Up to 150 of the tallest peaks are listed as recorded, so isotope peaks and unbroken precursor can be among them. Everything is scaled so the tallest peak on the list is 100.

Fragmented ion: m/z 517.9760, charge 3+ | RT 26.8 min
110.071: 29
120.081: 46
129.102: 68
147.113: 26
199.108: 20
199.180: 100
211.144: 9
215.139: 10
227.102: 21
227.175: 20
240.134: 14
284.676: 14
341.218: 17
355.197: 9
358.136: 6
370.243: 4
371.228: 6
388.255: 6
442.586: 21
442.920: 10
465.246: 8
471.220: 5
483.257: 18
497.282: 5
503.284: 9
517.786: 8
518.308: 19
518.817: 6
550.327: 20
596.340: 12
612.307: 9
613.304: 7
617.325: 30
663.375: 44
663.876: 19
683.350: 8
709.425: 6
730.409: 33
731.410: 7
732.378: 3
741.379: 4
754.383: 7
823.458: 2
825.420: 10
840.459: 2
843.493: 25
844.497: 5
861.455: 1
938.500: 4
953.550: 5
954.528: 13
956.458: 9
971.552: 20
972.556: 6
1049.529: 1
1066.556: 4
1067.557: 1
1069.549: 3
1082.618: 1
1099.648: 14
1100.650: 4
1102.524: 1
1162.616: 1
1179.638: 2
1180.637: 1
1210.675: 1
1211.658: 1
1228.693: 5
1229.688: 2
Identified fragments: [(147.11, "y1 +K"), (388.26, "y3 +QL"), (503.28, "y4 +D"), (617.33, "y5 +N"), (730.41, "y6 +L"), (843.49, "y7 +I"), (971.55, "y8 +Q"), (1099.65, "y9 +K"), (550.33, "y9(2+)"), (1228.69, "y10 +E"), (663.38, "y11(2+) +P"), (442.59, "y11(3+)"), (227.18, "b2 +LI"), (709.43, "b6"), (129.10, "y1-H2O"), (370.24, "y3-H2O"), (371.23, "y3-NH3"), (953.55, "y8-H2O"), (954.53, "y8-NH3"), (1082.62, "y9-NH3"), (1210.68, "y10-H2O"), (1211.66, "y10-NH3"), (199.18, "a2"), (199.11, "int(PE-CO)"), (211.14, "int(IP)"), (227.10, "int(PE)"), (341.22, "int(ILN)"), (355.20, "int(PEK)"), (358.14, "int(NDQ)"), (471.22, "int(LNDQ)"), (483.26, "int(PEKQ)"), (596.34, "int(PEKQI)"), (442.92, "y11(3+) isotope"), (663.88, "y11(2+) isotope"), (731.41, "y6 isotope"), (844.50, "y7 isotope"), (972.56, "y8 isotope"), (1100.65, "y9 isotope"), (1229.69, "y10 isotope")]
Suggested sequence: LIPEKQILNDQLK - confident, 99%
PTMs: none
Precursor error: +1.9 ppm
Backbone bonds with an ion: 10 of 12
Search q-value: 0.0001
From protein: Intersectin-1 (ITSN1, Q15811)
Position in protein: 541-553
Organism: Homo sapiens

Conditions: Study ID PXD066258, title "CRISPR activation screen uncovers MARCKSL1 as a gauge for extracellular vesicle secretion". Source species: Homo sapiens. Protease for the digest: trypsin. For these spectra the fragmentation method was HCD.